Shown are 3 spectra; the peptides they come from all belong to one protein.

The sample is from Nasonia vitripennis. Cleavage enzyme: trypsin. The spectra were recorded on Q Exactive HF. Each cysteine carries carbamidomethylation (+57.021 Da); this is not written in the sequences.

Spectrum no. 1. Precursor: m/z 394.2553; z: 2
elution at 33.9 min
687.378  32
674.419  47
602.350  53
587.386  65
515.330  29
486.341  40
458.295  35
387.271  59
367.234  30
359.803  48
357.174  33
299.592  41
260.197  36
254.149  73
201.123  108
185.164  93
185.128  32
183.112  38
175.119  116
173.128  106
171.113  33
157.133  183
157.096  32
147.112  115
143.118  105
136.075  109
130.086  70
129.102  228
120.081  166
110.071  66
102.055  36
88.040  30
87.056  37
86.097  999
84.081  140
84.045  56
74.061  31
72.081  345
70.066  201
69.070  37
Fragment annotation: 175.119 y1 +R, 387.271 y3 +IV, 486.341 y4 +V, 587.386 y5 +T, 674.419 y6 +S, 201.123 b2 +IS, 183.112 b2-H2O, 173.128 a2, 72.081 imm. V, 74.061 imm. T, 86.097 imm. L/I
Likeliest peptide: ISTVIVR
Match confidence: 99%

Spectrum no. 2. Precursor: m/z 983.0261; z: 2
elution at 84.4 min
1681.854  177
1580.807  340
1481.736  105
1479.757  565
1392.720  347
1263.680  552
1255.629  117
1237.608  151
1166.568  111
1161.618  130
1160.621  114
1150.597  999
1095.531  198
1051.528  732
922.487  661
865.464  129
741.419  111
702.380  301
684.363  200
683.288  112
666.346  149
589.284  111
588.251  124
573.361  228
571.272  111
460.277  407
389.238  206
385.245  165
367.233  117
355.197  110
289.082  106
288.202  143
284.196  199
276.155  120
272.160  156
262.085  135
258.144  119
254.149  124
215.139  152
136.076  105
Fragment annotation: 276.155 y2 +EK, 389.238 y3 +L, 460.277 y4 +A, 573.361 y5 +I, 865.464 y7 +YE, 922.487 y8 +G, 1051.528 y9 +E, 1150.597 y10 +V, 1263.680 y11 +I, 1392.720 y12 +E, 1479.757 y13 +S, 1580.807 y14 +T, 1681.854 y15 +T, 284.196 b3 +LGI, 385.245 b4 +T, 258.144 y2-H2O, 367.233 b4-H2O, 684.363 b7-H2O, 215.139 IT internal, 254.149 GIT-H2O internal, 272.160 GIT internal, 136.076 imm. Y
Likeliest peptide: LGITTSEIVEGYEIALEK
Match confidence: 99%

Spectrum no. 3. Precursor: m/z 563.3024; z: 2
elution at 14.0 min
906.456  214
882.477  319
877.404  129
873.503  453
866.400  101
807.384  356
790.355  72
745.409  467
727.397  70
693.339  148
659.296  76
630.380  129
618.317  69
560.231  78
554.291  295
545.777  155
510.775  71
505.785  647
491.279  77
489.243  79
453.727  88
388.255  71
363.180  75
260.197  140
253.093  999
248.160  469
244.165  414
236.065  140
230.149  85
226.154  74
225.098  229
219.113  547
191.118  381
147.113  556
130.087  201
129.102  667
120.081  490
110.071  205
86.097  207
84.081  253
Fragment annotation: 147.113 y1 +K, 260.197 y2 +I, 388.255 y3 +Q, 630.380 y5 +IE, 745.409 y6 +D, 873.503 y7 +K, 505.785 y8++ +H, 253.093 b2 +DH, 866.400 b7, 129.102 y1-H2O, 130.087 y1-NH3, 727.397 y6-H2O, 363.180 b3-H2O, 225.098 a2, 554.291 precursor-H2O++, 84.081 imm. K-NH3, 86.097 imm. L/I, 110.071 imm. H
Likeliest peptide: DHKDIEQIK
Match confidence: 90%
Likely interfering peptide: FAVNSDKDTK/2 at m/z 562.78, with 219.113 b2, 248.160 y2, 491.279 y4, 693.339 y6, 807.384 y7, 877.404 b8, 906.456 y8

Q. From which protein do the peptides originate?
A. T-complex protein 1 subunit theta (100116313, A0A7M7J578).

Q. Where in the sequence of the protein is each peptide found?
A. LGITTSEIVEGYEIALEK (121-138), DHKDIEQIK (153-161), ISTVIVR (377-383).

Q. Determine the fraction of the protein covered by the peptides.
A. Coverage by residue: 34 of 552 (6%).